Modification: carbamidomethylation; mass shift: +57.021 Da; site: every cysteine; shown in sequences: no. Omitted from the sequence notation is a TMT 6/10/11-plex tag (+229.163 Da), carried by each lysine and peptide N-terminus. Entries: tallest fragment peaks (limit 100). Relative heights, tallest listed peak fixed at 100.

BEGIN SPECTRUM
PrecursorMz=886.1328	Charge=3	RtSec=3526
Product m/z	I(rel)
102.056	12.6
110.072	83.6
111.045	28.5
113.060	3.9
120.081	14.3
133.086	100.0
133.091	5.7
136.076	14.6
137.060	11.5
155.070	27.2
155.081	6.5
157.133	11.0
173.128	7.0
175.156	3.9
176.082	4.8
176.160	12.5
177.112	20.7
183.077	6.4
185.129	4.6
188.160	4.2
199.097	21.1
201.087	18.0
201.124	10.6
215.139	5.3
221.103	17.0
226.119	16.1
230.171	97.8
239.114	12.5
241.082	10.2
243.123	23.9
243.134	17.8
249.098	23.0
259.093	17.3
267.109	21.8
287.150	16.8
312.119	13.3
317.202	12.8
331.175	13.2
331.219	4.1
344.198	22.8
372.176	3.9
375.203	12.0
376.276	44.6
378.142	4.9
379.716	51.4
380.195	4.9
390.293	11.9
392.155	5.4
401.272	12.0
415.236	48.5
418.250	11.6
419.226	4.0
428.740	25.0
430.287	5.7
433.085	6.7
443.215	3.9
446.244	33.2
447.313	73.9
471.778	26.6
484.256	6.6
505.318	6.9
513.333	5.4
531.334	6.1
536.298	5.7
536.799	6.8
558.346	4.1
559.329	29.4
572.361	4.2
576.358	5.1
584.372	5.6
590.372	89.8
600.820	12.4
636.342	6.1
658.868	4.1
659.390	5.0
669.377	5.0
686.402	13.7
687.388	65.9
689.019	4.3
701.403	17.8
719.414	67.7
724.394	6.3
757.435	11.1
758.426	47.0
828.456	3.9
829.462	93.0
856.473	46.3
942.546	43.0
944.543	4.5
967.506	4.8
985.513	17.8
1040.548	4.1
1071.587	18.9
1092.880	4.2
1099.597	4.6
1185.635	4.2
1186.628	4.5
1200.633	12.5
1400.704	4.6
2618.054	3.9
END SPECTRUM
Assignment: unassigned
Precursor neutral mass: 2655.377 Da

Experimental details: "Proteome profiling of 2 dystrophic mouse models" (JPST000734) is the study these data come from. Organism: Mus musculus. Conditions of this sample: strain: C57BL/6 background; material: tibialis anterior muscle; health: mixed: healthy and Duchenne muscular dystrophy models; multiplexed genotypes: wild type, mdx, mdx52 (3 mice each); fraction: IEF fraction 48. Protein digestion was performed with trypsin. The spectra come from Q Exactive, and fragmentation was by HCD.